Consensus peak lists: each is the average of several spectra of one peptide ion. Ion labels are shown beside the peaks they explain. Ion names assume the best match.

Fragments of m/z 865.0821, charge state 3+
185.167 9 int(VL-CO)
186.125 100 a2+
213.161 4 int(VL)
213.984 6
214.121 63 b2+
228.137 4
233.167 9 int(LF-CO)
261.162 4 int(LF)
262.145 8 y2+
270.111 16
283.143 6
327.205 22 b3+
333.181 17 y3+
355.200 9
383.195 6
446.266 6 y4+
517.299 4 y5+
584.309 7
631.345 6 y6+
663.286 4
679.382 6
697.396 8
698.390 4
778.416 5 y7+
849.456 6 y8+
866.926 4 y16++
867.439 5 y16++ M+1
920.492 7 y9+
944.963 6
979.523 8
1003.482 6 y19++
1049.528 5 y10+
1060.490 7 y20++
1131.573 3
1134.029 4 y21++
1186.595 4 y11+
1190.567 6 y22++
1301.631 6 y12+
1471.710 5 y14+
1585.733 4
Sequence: [Carbamidomethyl]-GVLFNSGEFNGLDHEAAFNAIADK (prob. 99%)
Elemental formula: C115H169N31O38 | Calculated mass: 2592.2245 Da | Matched intensity: 77% | Source protein: Leucine--tRNA ligase (leuS, P07813) | Taxon: Escherichia coli

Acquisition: The sample originates from Escherichia coli. The experiment used HCD for fragmentation.